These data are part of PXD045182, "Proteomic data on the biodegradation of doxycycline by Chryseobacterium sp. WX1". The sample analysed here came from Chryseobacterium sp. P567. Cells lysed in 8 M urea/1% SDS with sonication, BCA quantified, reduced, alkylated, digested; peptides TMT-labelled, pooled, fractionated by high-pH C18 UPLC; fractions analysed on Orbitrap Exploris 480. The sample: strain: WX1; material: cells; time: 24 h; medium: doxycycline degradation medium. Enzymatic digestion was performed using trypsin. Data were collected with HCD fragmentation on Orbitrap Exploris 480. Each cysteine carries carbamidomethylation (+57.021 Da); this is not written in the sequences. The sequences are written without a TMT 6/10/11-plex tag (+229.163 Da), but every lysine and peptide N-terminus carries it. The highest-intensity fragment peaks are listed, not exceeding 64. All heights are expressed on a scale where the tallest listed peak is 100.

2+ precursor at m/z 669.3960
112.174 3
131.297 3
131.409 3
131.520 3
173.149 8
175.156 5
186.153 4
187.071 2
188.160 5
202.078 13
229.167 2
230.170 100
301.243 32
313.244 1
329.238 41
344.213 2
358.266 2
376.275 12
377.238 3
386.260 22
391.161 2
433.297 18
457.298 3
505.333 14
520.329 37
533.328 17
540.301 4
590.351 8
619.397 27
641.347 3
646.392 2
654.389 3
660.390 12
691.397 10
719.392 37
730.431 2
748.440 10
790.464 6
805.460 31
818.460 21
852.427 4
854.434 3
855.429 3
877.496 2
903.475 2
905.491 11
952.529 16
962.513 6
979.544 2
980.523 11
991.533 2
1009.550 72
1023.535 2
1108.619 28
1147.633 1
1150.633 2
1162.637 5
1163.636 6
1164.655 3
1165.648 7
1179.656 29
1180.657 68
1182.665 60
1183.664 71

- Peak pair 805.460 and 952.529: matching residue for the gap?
  The gap comes to 147.069. The residue that fits is phenylalanine (F), residue mass 147.068.

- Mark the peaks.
  376.275  y1+ +K
433.297  y2+ +G
520.329  y3+ +S
619.397  y4+ +V
748.440  y5+ +E
805.460  y6+ +G
952.529  y7+ +F
1009.550  y8+ +G
329.238  b1+ +V
386.260  b2+ +G
533.328  b3+ +F
590.351  b4+ +G
719.392  b5+ +E
818.460  b6+ +V
905.491  b7+ +S
962.513  b8+ +G
730.431  y5-H2O+
991.533  y8-H2O+
301.243  a1+
358.266  a2+
505.333  a3+
691.397  a5+
790.464  a6+
877.496  a7+
660.390  precursor-H2O++
187.071  GE internal
391.161  GFGE internal
230.170  intact tag

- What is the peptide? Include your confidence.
  VGFGEVSGK
Confidence in the match: 99%